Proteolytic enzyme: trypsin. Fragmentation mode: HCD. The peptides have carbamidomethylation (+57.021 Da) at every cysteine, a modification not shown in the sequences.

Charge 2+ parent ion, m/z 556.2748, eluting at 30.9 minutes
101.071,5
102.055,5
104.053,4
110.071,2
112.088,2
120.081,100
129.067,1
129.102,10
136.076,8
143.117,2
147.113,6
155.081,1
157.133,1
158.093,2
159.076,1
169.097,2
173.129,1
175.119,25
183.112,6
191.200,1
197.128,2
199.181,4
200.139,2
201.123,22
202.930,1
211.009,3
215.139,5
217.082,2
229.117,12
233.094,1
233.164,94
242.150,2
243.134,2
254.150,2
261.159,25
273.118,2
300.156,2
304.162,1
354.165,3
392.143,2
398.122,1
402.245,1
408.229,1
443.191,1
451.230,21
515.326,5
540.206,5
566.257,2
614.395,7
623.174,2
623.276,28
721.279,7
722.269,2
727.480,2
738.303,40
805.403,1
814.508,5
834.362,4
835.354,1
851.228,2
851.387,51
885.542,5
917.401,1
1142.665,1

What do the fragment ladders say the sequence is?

The precursor m/z of 556.2748 at charge 2+ translates to a neutral mass of 1110.535 Da.

The y ladder begins at 19.018 (water plus a proton) and is read from the C-terminus:
y1 175.119: +156.101 = R
y2 304.162: +129.043 = E
y3 451.230: +147.068 = F
y4 566.257: +115.027 = D
y5 623.276: +57.019 = G
y6 738.303: +115.027 = tentatively D
y7 851.387: +113.084 = L/I
Step from the final y ion to the whole peptide (MH+): 260.16 = a gap that could be F + L/I

Result: (260.16 Da)L(115.027 Da)GDFER, incomplete where a mass is shown. Each L may be isoleucine.

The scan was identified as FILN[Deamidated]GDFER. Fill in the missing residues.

260.16: FI, 260.152 by calculation
115.027: N[Deamidated], 115.027 by calculation
Calculated mass 1110.535 Da; observed 1110.535 Da.

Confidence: 99%
Fragment ions:
m/z 175.119: y1
m/z 304.162: y2
m/z 451.230: y3
m/z 566.257: y4
m/z 623.276: y5
m/z 738.303: y6
m/z 851.387: y7
m/z 261.159: b2
m/z 158.093: y1-NH3
m/z 721.279: y6-NH3
m/z 834.362: y7-NH3
m/z 233.164: a2
m/z 201.123: internal LN[Deamidated]-CO
m/z 229.117: internal LN[Deamidated]
m/z 392.143: internal DFE
m/z 102.055: imm(E)
m/z 112.088: imm(R-NH3)
m/z 120.081: imm(F)